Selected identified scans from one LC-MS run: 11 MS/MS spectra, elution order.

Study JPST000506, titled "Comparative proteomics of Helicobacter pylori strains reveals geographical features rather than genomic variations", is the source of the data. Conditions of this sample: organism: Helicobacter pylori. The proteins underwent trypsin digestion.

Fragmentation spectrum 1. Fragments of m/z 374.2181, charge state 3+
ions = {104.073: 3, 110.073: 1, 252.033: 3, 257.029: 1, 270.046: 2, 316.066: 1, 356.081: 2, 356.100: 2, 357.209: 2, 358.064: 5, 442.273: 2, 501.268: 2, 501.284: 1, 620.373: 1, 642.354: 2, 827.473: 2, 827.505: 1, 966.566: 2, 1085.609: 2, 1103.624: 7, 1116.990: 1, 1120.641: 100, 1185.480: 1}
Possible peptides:
1) HRGIRPQTR (highly likely)
Calculated mass: 1119.6374 Da
Intensity explained: 73%
Cleavages seen: 2 of 8
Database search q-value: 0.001
Ion assignments: 501.28 = y4, 827.47 = y7, 620.37 = b5, 966.57 = y8-NH3, 1120.64 = parent, 110.07 = imm H

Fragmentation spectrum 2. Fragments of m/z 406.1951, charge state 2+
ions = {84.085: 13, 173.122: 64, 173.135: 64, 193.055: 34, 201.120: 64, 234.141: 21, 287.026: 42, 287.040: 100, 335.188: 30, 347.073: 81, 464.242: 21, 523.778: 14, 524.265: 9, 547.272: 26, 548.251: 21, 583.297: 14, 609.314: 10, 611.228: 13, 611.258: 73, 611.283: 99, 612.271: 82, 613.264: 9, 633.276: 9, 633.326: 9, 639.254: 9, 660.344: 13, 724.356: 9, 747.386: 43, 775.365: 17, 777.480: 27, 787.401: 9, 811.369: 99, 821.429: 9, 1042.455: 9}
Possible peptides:
1) SLM[+15.9949]ETSK (highly likely)
Calculated mass: 810.3793 Da
Intensity explained: 20%
Cleavages seen: 5 of 6
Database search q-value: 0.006
Ion assignments: 234.14 = y2, 335.19 = y3, 464.24 = y4, 611.26 = y5, 724.36 = y6, 201.12 = b2, 660.34 = y6-CH4SO

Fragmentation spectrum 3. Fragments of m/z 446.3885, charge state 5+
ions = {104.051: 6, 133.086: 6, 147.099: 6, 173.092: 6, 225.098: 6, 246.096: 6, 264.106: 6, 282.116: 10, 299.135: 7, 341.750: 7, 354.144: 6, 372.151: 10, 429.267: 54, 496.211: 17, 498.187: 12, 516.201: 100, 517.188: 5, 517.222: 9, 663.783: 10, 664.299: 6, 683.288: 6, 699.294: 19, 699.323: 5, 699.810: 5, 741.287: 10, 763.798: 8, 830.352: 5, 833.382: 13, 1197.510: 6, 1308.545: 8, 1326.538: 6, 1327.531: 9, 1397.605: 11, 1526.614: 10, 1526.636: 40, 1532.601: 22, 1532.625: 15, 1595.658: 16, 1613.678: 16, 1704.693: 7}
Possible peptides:
1) TEHTHSHHTEEAESVGSHSE (highly likely)
Calculated mass: 2226.9162 Da
Intensity explained: 54%
Cleavages seen: 8 of 19
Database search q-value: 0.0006
Ion assignments: 372.15 = y3, 516.20 = y5, 830.35 = b7, 1197.51 = b10, 1326.54 = b11, 663.78 = b11^2, 1397.61 = b12, 699.29 = b12^2, 1526.64 = b13, 1613.68 = b14, 354.14 = y3-H2O, 498.19 = y5-H2O, 299.14 = y6-H2O^2, 1308.55 = b11-H2O, 1595.66 = b14-H2O, 225.10 = int(HS), 1327.53 = b11+i

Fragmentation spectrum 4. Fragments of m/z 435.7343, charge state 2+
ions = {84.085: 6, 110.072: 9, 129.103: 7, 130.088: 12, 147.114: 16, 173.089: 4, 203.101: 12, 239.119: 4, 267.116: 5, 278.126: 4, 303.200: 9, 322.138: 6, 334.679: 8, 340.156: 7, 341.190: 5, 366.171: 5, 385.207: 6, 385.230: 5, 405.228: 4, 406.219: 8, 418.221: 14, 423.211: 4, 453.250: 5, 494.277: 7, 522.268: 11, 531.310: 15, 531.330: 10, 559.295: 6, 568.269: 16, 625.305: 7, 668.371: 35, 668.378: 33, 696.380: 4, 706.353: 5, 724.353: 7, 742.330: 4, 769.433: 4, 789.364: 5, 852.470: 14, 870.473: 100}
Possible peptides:
1) TTHLDGVK (almost certain)
Calculated mass: 869.4607 Da
Intensity explained: 40%
Cleavages seen: 7 of 7
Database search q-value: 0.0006
Ion assignments: 147.11 = y1, 303.20 = y3, 418.22 = y4, 531.31 = y5, 668.37 = y6, 769.43 = y7, 385.21 = y7^2, 203.10 = b2, 340.16 = b3, 453.25 = b4, 568.27 = b5, 625.31 = b6, 724.35 = b7, 130.09 = y1-NH3, 706.35 = b7-H2O, 110.07 = imm H

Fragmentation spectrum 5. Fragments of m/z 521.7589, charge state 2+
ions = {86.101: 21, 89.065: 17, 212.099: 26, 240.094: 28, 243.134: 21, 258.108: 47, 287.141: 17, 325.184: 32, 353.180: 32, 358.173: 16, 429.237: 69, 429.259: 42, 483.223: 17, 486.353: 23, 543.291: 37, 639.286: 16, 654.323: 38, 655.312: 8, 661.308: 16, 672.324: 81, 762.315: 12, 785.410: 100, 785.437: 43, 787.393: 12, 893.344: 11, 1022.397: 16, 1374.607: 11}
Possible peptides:
1) EQLENPNAK (highly likely)
Calculated mass: 1041.5091 Da
Intensity explained: 49%
Cleavages seen: 3 of 8
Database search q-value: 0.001
Ion assignments: 543.29 = y5, 672.32 = y6, 785.41 = y7, 258.11 = b2, 654.32 = y6-H2O, 655.31 = y6-NH3, 240.09 = b2-H2O, 353.18 = b3-H2O, 243.13 = int(LE)

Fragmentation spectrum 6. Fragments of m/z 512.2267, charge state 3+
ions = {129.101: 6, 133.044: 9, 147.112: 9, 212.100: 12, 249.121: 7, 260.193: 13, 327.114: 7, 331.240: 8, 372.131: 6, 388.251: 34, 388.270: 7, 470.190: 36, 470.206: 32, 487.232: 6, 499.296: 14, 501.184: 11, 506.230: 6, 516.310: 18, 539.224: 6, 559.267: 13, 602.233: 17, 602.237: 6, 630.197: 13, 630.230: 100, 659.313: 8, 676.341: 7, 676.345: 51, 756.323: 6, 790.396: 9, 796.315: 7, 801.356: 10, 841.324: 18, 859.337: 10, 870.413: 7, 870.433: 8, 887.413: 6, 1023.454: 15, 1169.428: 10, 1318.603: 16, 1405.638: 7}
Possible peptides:
1) ESDRC[+57.0215]PNC[+57.0215]QGALK (almost certain)
Calculated mass: 1533.6664 Da
Intensity explained: 65%
Cleavages seen: 9 of 12
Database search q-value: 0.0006
Ion assignments: 147.11 = y1, 260.19 = y2, 331.24 = y3, 388.25 = y4, 516.31 = y5, 676.35 = y6, 790.40 = y7, 1318.60 = y11, 1405.64 = y12, 859.34 = b7, 129.10 = y1-H2O, 499.30 = y5-NH3, 659.31 = y6-NH3, 870.41 = y8-NH3, 470.21 = b4-H2O, 630.23 = b5-H2O, 841.32 = b7-H2O, 501.18 = b8-H2O^2, 506.23 = parent-H2O^3, 133.04 = imm C(cam)

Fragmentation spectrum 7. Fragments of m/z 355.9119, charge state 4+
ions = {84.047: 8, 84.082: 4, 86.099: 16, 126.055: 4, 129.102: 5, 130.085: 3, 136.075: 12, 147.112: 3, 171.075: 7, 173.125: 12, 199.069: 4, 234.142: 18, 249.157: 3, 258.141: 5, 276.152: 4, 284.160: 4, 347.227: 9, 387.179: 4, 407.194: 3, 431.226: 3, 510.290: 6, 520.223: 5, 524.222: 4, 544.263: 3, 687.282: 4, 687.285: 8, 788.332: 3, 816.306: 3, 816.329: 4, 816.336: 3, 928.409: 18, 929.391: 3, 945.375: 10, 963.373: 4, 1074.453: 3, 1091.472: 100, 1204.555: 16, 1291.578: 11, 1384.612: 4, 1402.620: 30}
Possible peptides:
1) ESIYDRHDEEK (almost certain)
Calculated mass: 1419.6266 Da
Intensity explained: 53%
Cleavages seen: 8 of 10
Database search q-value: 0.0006
Ion assignments: 147.11 = y1, 276.15 = y2, 520.22 = y4, 407.19 = y6^2, 928.41 = y7, 1091.47 = y8, 1204.56 = y9, 1291.58 = y10, 129.10 = y1-H2O, 130.09 = y1-NH3, 258.14 = y2-H2O, 1074.45 = y8-NH3, 199.07 = b2-H2O, 524.22 = int(DRHD), 84.08 = imm K-NH3, 136.08 = imm Y

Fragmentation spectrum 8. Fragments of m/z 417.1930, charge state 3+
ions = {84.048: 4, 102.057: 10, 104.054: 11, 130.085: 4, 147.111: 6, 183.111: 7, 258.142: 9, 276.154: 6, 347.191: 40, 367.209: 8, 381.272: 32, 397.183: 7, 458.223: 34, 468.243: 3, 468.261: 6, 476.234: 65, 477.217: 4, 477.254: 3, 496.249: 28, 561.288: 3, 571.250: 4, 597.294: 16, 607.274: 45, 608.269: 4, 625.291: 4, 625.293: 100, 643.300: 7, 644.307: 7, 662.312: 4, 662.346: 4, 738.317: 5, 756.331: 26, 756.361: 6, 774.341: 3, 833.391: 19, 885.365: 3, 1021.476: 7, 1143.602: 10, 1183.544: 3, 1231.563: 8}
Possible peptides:
1) EVREEMEAEK (almost certain)
Calculated mass: 1248.5656 Da
Intensity explained: 71%
Cleavages seen: 5 of 9
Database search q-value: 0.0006
Ion assignments: 147.11 = y1, 276.15 = y2, 347.19 = y3, 476.23 = y4, 607.27 = y5, 643.30 = b5, 774.34 = b6, 130.09 = y1-NH3, 258.14 = y2-H2O, 458.22 = y4-H2O, 367.21 = b3-H2O, 496.25 = b4-H2O, 625.29 = b5-H2O, 756.33 = b6-H2O, 885.37 = b7-H2O, 102.06 = a1, 625.29 = parent^2, 104.05 = imm M

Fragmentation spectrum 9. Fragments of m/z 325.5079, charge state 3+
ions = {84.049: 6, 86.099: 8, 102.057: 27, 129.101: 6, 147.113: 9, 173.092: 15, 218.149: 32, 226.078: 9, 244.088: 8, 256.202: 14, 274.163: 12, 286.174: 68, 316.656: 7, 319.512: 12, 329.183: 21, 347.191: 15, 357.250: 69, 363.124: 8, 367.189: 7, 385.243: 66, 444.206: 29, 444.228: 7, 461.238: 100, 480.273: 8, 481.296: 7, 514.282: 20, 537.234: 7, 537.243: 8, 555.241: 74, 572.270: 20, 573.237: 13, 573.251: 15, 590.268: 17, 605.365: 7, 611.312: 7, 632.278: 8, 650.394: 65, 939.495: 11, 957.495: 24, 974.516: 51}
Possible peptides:
1) TALVENEAK (almost certain)
Calculated mass: 973.5080 Da
Intensity explained: 63%
Cleavages seen: 7 of 8
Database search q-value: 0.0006
Ion assignments: 147.11 = y1, 218.15 = y2, 347.19 = y3, 461.24 = y4, 590.27 = y5, 173.09 = b2, 286.17 = b3, 385.24 = b4, 514.28 = b5, 129.10 = y1-H2O, 329.18 = y3-H2O, 444.21 = y4-NH3, 572.27 = y5-H2O, 573.25 = y5-NH3, 611.31 = b6-NH3, 357.25 = a4, 319.51 = parent-H2O^3, 974.52 = parent, 86.10 = imm L/I

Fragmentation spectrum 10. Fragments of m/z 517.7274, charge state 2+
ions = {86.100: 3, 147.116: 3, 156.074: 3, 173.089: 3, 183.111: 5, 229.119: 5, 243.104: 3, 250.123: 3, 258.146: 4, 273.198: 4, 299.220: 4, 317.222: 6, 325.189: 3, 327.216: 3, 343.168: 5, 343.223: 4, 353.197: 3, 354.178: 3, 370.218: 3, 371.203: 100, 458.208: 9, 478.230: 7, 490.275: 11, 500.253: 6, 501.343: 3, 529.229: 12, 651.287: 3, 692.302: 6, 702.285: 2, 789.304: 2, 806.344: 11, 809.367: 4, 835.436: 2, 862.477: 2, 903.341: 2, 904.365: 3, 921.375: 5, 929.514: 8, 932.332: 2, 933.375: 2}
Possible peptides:
1) LDNYATNSH (almost certain)
Calculated mass: 1033.4465 Da
Intensity explained: 24%
Cleavages seen: 7 of 8
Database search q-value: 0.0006
Ion assignments: 156.07 = y1, 243.10 = y2, 458.21 = y4, 529.23 = y5, 692.30 = y6, 806.34 = y7, 921.38 = y8, 229.12 = b2, 343.17 = b3, 789.30 = y7-NH3, 903.34 = y8-H2O

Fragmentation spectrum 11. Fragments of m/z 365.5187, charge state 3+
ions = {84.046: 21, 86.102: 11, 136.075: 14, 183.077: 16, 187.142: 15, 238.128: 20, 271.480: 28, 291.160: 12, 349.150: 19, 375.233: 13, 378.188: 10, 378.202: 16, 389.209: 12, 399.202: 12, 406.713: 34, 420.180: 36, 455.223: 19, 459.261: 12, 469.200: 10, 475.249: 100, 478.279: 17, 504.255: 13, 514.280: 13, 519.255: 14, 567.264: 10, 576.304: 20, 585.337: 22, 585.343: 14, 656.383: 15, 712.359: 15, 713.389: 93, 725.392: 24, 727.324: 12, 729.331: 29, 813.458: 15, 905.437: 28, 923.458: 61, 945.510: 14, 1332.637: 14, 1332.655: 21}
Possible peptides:
1) AYNAVTPSSGK (almost certain)
Calculated mass: 1093.5404 Da
Intensity explained: 27%
Cleavages seen: 5 of 10
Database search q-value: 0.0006
Ion assignments: 378.20 = y4, 475.25 = y5, 238.13 = y5^2, 576.30 = y6, 349.15 = b3, 420.18 = b4, 519.26 = b5, 136.08 = imm Y